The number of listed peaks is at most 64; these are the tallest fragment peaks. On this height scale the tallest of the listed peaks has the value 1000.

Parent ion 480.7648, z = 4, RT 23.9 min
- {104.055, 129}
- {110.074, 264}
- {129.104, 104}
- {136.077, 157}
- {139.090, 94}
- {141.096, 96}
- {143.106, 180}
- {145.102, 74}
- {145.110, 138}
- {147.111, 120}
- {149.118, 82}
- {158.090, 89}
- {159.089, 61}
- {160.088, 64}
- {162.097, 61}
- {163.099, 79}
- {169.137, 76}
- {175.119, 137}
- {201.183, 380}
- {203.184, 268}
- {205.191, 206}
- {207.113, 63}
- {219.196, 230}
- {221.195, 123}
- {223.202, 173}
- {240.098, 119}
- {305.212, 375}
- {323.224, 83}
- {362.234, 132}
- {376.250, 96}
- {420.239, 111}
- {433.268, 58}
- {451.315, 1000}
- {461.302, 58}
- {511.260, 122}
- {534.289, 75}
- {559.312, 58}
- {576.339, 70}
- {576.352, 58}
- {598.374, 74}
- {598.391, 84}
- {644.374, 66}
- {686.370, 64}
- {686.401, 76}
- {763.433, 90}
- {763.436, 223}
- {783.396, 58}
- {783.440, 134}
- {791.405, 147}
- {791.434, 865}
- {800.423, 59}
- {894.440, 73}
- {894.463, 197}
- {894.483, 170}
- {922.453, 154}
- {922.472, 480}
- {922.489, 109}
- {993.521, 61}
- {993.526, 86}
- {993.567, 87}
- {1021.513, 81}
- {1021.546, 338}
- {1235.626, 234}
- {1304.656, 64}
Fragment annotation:
- 451.315: y1 +K[iTRAQ8plex]
- 598.391: y2 +F
- 576.339: b2 +[iTRAQ8plex]-RD
- 791.434: b4 +SQ
- 922.472: b5 +M
- 1021.546: b6 +V
- 1235.626: b8 +VD
- 559.312: b2-NH3
- 1304.656: b9-H2O
- 763.436: a4
- 894.483: a5
- 104.055: Imm-M
- 305.212: intact tag
Suggested sequence: [iTRAQ8plex]-RDSQMVVDSFK[iTRAQ8plex]
Confidence: 99%
Modifications: an iTRAQ 8-plex tag on the N-terminus and an iTRAQ 8-plex tag on K11 | Molecular formula: C69[13C]14H138N22[15N]2O25S | Mass error: -4.9 ppm | Share of listed intensity explained: 41% | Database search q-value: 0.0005 | Protein match: Formin-binding protein 1-like (FNBP1L, A0ABI7YD32) | Observed mass: 1919.030 Da | Stretches of unproven order: R1-D2, S3-Q4, V7-D8

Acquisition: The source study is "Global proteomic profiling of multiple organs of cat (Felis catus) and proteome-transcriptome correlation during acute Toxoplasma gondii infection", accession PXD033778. The material is from Felis catus. Conditions of this sample: time: 7 days post-infection. The proteins were cleaved with trypsin. Spectra from TripleTOF 5600.